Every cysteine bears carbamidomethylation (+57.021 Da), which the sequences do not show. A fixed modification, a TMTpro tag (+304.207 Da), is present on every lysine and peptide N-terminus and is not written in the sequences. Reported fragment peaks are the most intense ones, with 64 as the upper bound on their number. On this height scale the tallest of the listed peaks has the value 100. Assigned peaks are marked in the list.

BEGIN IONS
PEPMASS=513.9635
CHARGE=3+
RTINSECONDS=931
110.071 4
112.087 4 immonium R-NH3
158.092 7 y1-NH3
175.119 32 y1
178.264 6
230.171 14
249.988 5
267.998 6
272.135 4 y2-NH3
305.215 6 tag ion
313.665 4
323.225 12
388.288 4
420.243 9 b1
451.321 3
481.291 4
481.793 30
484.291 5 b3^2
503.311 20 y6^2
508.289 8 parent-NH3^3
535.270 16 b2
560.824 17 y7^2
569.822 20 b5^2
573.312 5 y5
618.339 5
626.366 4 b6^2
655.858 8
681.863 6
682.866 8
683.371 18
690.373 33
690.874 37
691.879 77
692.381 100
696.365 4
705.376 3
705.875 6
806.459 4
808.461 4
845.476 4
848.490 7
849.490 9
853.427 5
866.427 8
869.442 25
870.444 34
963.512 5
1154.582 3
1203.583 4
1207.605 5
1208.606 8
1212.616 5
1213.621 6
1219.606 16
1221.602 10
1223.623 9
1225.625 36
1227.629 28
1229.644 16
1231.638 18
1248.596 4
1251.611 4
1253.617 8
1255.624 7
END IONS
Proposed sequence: DDKGNLNR, probability 0.99
Theoretical neutral mass: 1538.8662 Da
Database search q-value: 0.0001
Taxon: Mus musculus
Neutral mass: 1538.869 Da

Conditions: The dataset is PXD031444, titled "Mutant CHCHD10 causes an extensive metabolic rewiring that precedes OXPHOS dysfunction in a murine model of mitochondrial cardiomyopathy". Organism of origin: Mus musculus. Conditions of this sample: material: heart. Digested with trypsin. Recorded with HCD fragmentation (instrument: Orbitrap Fusion Lumos).